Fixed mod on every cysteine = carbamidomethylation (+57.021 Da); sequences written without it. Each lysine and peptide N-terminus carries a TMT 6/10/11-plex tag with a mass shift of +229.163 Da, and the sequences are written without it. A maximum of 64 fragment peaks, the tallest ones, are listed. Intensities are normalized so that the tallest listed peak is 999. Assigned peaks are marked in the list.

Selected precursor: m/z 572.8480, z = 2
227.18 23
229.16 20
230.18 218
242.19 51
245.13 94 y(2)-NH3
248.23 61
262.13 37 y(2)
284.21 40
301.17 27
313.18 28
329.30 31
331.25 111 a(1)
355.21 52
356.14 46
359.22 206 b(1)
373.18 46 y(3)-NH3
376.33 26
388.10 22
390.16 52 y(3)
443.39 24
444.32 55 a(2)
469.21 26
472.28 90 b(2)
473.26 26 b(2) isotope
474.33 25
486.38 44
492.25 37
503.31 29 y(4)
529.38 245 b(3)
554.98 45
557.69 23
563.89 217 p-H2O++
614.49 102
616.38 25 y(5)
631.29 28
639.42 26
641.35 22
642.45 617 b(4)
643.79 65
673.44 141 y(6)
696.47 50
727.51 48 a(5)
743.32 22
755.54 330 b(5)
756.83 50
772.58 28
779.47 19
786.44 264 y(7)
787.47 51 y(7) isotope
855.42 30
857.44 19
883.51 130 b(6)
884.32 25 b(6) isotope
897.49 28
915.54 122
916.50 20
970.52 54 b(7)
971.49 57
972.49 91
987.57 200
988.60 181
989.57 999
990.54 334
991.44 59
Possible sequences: {"ELGLLQSR": "99%"}
Theoretical neutral mass: 1143.6815 Da
Matched intensity: 46%
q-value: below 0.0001
From protein: NACHT, LRR and PYD domains-containing protein 6 (Nlrp6, Q91WS2)
Location: 752-759
Organism: Mus musculus
Neutral mass: 1143.681 Da

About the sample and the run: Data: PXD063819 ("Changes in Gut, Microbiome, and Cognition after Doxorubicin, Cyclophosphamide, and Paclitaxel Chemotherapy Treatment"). Origin (species): Mus musculus. Digestion of the proteins employed trypsin. Run on Orbitrap Eclipse. The fragment scans are low resolution (about ±0.5 m/z).